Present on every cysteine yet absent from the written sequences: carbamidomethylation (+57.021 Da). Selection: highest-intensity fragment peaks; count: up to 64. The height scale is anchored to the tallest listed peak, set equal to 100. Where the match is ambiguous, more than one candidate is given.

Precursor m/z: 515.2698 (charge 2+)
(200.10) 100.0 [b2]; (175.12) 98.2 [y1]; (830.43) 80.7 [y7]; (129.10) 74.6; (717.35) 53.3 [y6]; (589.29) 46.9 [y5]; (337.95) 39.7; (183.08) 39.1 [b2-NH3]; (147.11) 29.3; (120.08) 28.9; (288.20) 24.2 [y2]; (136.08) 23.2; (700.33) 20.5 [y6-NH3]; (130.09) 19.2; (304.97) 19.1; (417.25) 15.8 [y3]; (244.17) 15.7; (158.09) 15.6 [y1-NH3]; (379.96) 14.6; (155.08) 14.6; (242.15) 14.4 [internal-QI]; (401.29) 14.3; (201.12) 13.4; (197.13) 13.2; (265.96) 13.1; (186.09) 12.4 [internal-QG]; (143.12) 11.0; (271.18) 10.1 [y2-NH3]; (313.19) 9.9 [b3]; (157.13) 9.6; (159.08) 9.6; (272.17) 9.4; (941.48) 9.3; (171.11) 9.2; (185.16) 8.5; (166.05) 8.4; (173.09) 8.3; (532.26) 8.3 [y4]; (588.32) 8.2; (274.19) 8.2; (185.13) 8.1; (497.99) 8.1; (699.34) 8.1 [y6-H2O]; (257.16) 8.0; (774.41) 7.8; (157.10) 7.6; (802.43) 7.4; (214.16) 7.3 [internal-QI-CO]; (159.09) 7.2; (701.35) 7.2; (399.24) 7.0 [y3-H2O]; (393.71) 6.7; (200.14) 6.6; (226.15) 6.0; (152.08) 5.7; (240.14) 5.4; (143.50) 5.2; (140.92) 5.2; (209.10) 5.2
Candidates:
1. AQIQGDELR (prob. 70%)
2. AQIQGDEIR (prob. 30%)
Leucine and isoleucine cannot be told apart here.

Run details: The proteins had been digested by trypsin. Instrument | Orbitrap Exploris 480.